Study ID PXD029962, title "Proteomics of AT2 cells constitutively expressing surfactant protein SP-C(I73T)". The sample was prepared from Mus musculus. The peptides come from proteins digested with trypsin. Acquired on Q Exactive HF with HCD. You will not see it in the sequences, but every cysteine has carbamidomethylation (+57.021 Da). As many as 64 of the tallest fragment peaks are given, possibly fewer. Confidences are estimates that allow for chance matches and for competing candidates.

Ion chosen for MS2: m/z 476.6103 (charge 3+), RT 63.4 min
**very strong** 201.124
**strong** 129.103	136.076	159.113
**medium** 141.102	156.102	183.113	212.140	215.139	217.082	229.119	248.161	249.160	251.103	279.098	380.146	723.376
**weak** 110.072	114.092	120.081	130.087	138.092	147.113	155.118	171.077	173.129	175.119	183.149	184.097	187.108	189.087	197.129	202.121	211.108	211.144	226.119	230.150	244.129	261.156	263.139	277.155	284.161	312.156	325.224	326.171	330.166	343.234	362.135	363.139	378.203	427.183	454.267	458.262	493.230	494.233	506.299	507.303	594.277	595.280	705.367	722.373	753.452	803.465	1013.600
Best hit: SVDIPLDKTVVNK
ID confidence: 0.80
Competing matches: none in contention
Precursor neutral mass: 1426.809 Da
Matched peaks:
y1-H2O: 129.103
a2: 159.113
y9(2+): 507.303
y1: 147.113
y1-NH3: 130.087
y4(2+): 230.150
y7: 803.465
b2: 187.108
y2-NH3: 244.129
y2: 261.156
b7-H2O: 722.373
y9: 1013.600